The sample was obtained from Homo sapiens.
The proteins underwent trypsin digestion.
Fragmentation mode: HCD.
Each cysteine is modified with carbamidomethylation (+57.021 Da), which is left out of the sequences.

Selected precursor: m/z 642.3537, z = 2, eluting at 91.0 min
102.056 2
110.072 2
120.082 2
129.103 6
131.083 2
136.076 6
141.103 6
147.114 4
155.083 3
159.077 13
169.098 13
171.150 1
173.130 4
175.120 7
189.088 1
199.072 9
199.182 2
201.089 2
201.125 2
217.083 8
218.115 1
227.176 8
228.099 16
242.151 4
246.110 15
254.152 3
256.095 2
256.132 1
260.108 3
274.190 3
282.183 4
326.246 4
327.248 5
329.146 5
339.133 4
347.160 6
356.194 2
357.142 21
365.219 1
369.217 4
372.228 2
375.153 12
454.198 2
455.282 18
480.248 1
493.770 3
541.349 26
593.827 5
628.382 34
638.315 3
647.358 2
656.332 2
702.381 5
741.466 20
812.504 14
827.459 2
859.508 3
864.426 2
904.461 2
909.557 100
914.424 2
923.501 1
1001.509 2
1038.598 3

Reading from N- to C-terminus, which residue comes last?
Arginine, i.e. R.

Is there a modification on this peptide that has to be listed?
Modifications to report: none.

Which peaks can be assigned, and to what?
y1 at 175.120; y2 at 274.190; y5 at 541.349; y6 at 628.382; y7 at 741.466; y8 at 812.504; y9 at 909.557; y9²⁺ at 455.282; y10 at 1038.598; b2 at 159.077; b3 at 246.110; b4 at 375.153; b7 at 656.332; b3-H2O at 228.099; b4-H2O at 357.142; b5-H2O at 454.198; b7-H2O at 638.315; a2 at 131.083; a3 at 218.115; a4 at 347.160; internal PA-CO at 141.103; internal PA at 169.098; internal LS-CO at 173.130; internal SE-CO at 189.088; internal SE-H2O at 199.072; internal LS at 201.125; internal SE at 217.083; internal SPA at 256.132; internal PAL at 282.183; internal PALS at 369.217; E immonium at 102.056

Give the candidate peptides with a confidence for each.
TGSEPALSPAVVR (confidence 0.99)

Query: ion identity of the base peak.
Ion: y9. m/z: 909.557. Corresponds to the last 9 residues (PALSPAVVR), charge 1+.

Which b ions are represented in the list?
b2, b3, b4 and b7.

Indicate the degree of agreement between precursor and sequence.
m/z (calc) = 642.3513; error = +3.7 ppm.

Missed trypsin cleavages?
No site was missed.